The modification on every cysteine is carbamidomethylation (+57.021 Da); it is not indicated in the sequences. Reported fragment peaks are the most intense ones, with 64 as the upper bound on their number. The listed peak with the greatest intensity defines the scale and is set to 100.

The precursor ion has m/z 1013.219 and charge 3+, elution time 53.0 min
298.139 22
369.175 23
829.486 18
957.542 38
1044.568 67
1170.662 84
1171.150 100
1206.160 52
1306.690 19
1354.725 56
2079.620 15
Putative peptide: VTEPAEAPLTFRPDGTVLVSGAGTLGALAAR
Probability correct: 0.60
Annotated peaks:
298.139 → EPA internal
369.175 → PAEA internal
829.486 → y(9)
957.542 → y(11)
1044.568 → y(12)
1170.662 → y(24)^2+
1206.160 → y(25)^2+
1354.725 → y(28)^2+

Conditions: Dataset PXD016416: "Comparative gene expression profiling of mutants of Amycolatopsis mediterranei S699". Sample from Amycolatopsis mediterranei S699. Experimental condition: material: cells. Enzymatic digestion was performed using trypsin. The spectra were recorded on Q Exactive.